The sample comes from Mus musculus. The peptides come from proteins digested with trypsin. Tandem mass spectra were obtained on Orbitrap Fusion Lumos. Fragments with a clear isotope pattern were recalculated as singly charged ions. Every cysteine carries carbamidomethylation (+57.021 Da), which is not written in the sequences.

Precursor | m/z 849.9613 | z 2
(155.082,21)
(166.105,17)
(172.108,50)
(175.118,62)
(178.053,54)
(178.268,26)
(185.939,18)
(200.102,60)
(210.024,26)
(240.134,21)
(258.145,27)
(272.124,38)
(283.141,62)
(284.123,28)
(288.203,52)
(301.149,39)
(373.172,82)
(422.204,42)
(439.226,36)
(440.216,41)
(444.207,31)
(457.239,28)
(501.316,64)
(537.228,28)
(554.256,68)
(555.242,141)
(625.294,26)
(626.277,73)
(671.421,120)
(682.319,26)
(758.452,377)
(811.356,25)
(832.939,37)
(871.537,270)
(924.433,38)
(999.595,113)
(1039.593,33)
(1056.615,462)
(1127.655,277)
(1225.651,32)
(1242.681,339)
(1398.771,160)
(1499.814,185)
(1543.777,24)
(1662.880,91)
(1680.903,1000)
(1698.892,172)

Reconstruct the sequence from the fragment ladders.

The 2+ precursor at m/z 849.9613 corresponds to a neutral mass of 1697.908 Da.

y series, reading in from the C-terminus, initial value water plus a proton (19.018):
y1 175.118: +156.100 = R
y2 288.203: +113.085 = L/I
y4 501.316: +213.113 = maybe G + R, or N + V; order not shown
y6 671.421: +170.105 = maybe A + V, or G + L/I; order not shown
y7 758.452: +87.031 = S
y8 871.537: +113.085 = L/I
y9 999.595: +128.058 = Q
y10 1056.615: +57.020 = G
y11 1127.655: +71.040 = A
y12 1242.681: +115.026 = D
y? 1398.771: +156.090 = maybe R, or G + V; order not shown
y? 1499.814: +101.043 = T
Interval from the last y ion to the full peptide (MH+): 199.10 = maybe A + Q; order not shown

b-ion series, N-terminus onward, starting at 1.007 (a proton):
b2 200.102: +199.095 = maybe A + Q; order not shown
b3 301.149: +101.047 = T
b? 457.239: +156.090 = maybe R, or G + V; order not shown

Together the steps give (199.095 Da)T(156.090 Da)DAGQLS(170.105 Da)(213.113 Da)LR, with each open stretch written as its mass. I and L are not distinguished.

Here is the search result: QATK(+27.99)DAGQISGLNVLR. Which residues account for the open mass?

The gap of 199.095 is QA, calculated 199.096.
The gap of 156.090 is K(+27.99), calculated 156.090.
The gap of 170.105 is GL, calculated 170.106.
The gap of 213.113 is NV, calculated 213.111.
Total: 1697.906 Da calculated, 1697.908 Da from the precursor.

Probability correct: 0.90
Peak annotations:
175.118 → y1
288.203 → y2
501.316 → y4
671.421 → y6
758.452 → y7
871.537 → y8
999.595 → y9
1056.615 → y10
1127.655 → y11
1242.681 → y12
1398.771 → y13
1499.814 → y14
200.102 → b2
301.149 → b3
457.239 → b4
1039.593 → y10-NH3
1225.651 → y12-NH3
283.141 → b3-H2O
284.123 → b3-NH3
439.226 → b4-H2O
440.216 → b4-NH3
554.256 → b5-H2O
555.242 → b5-NH3
625.294 → b6-H2O
626.277 → b6-NH3
682.319 → b7-H2O
811.356 → b8-NH3
172.108 → a2
240.134 → internal TK(+27.99)-H2O
258.145 → internal TK(+27.99)
272.124 → internal K(+27.99)D
373.172 → internal TK(+27.99)D
444.207 → internal ATK(+27.99)D